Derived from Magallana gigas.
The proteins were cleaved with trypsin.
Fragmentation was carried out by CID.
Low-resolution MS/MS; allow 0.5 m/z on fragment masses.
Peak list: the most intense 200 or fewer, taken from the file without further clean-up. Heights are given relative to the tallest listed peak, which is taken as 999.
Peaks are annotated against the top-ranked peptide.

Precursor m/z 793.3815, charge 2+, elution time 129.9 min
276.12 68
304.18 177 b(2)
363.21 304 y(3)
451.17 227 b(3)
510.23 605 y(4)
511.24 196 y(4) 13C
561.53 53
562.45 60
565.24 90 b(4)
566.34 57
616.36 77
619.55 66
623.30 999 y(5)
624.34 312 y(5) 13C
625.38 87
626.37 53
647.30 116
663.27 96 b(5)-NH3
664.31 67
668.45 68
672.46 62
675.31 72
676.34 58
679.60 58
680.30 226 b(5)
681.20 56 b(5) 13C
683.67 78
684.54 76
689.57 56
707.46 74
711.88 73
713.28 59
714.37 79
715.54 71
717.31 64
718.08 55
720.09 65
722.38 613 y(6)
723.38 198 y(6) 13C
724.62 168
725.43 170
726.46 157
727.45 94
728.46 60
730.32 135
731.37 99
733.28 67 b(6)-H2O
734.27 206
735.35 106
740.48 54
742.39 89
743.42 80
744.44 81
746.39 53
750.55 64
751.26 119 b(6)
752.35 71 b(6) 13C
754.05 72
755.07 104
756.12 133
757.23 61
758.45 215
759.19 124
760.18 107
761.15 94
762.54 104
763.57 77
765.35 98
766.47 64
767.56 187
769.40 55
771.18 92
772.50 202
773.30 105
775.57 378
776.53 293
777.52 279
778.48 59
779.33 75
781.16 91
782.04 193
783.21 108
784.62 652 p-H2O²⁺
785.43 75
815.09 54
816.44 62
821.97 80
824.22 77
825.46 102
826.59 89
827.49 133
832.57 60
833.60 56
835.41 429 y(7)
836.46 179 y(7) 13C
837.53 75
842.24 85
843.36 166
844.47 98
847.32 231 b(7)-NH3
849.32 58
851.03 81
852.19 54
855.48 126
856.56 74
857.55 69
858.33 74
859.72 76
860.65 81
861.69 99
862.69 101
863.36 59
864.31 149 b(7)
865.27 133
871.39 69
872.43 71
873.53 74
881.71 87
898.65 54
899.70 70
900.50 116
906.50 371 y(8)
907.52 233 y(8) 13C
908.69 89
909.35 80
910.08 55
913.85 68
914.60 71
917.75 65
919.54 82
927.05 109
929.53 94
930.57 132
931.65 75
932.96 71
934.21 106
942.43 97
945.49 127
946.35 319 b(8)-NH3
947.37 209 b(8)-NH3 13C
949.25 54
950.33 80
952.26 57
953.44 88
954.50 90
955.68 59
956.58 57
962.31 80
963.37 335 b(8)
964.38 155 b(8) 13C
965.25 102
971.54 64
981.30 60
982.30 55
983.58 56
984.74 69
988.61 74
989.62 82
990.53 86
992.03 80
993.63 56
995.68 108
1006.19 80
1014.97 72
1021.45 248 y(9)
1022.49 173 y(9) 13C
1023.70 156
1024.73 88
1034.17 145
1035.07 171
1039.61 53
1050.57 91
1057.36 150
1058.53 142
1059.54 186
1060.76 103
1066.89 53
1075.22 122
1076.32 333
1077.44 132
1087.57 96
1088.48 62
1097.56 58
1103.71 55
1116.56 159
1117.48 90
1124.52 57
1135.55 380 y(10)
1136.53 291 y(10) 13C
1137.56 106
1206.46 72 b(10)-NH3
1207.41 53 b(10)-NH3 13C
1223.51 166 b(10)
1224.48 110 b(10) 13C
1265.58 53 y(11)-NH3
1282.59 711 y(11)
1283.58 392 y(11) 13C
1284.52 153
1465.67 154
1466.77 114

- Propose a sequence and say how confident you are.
  C[+57.0215]E[+14.0157]FNDALVLFSEK (strong)